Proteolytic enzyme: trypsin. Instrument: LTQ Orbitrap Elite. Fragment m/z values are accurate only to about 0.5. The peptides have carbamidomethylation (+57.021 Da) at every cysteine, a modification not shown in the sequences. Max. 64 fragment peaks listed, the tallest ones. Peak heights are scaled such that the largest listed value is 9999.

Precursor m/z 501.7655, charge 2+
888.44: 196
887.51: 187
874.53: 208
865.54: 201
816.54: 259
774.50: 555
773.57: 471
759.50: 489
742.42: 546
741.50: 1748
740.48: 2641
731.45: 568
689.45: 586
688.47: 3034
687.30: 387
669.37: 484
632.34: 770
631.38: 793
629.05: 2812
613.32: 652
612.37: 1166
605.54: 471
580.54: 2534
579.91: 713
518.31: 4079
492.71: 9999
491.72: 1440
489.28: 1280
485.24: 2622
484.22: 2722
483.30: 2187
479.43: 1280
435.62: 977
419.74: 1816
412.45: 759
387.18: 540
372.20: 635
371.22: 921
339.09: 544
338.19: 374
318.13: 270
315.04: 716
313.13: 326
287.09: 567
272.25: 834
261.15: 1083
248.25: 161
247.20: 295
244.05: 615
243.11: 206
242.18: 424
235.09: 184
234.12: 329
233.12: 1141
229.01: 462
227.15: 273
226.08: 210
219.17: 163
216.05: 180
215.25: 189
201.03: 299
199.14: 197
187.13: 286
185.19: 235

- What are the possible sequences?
  AGDAGIFVSR[Label:13C(6)15N(4)]
Est. probability: 99%

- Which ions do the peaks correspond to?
  185.19  y1
226.08  b3-18
244.05  b3
272.25  y2
287.09  a4
315.04  b4
371.22  y3
372.20  b5
492.71  p-18^2
518.31  y4
631.38  y5
632.34  b7
688.47  y6
689.45  y6 M+1
731.45  b8
759.50  y7
874.53  y8

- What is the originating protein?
  Protein scribble homolog (SCRIB, Q14160), residues 887 to 896.

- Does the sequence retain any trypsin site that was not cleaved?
  No, none.

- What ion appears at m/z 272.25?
  That's y2 at m/z 272.25, in other words the last 2 residues (SR), charge 1+.